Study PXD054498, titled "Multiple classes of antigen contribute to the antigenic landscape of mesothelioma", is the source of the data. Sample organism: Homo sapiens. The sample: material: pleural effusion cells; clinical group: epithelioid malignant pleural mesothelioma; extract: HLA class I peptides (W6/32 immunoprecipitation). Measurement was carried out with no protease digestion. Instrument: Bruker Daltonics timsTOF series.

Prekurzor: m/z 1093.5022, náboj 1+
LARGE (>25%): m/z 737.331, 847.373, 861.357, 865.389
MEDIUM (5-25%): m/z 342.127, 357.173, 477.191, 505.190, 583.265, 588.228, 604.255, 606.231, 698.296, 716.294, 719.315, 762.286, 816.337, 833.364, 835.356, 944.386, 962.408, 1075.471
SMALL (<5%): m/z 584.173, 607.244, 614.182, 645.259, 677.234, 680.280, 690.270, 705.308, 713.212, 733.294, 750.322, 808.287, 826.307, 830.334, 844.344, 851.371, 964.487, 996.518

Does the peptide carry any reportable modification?
Negative.

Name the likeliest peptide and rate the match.
1. VEQPEDYTL [firm, 99%]

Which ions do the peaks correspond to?
342.127 [int. PED], 357.173 [b3], 505.190 [int. PEDY], 583.265 [b5], 606.231 [int. PEDYT], 607.244 [int. PEDYT iso1], 680.280 [b6-H2O], 698.296 [b6], 719.315 [y6-H2O], 737.331 [y6], 833.364 [a7], 847.373 [y7-H2O], 861.357 [b7], 865.389 [y7], 944.386 [b8-H2O], 962.408 [b8]

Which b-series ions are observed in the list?
b3, b5, b6, b7 and b8.